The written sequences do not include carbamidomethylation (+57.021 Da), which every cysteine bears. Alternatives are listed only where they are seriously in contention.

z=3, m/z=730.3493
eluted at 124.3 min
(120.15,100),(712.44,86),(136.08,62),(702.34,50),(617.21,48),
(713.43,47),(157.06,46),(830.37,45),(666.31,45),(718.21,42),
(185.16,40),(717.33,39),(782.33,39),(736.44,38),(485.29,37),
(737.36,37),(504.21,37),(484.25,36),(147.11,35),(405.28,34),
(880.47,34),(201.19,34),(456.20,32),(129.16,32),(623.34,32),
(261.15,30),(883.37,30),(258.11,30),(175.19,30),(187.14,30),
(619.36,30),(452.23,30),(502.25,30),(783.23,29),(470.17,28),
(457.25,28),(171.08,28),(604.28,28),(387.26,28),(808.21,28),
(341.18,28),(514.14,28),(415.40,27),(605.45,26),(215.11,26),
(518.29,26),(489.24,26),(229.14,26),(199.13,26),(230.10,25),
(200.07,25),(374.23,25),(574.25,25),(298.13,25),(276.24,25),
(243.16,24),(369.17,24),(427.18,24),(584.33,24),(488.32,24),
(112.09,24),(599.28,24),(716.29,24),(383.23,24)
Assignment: ALSHTLLM[Oxidation]FDNFYDVEEK via the M+1 peak
Match probability: 0.90
PTMs: oxidation on M8
Chemical formula: C99H146N22O32S
Precursor neutral mass: 2188.026 Da (M+1 peak)
Residues the ladder does not order: A1-L2, S3-L6, M8-F12
Peak labels: immonium F 120.15 | immonium Y 136.08 | y1 147.11 | a2 157.06 | b2 185.16 | y2 276.24 | b7++ 369.17 | y3 405.28 | y4 504.21 | y5 619.36 | b6 623.34 | b7 736.44 | y6 782.33 | b8 or b15-H2O++ 883.37

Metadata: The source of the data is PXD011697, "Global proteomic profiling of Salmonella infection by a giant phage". Taxon: Salmonella phage SPN3US. Experimental condition: material: cells; medium: M9CA medium with glucose. The sample was digested using trypsin. Note that the instrument was Orbitrap Fusion Lumos. MS2 resolution: low (0.5 m/z tolerance).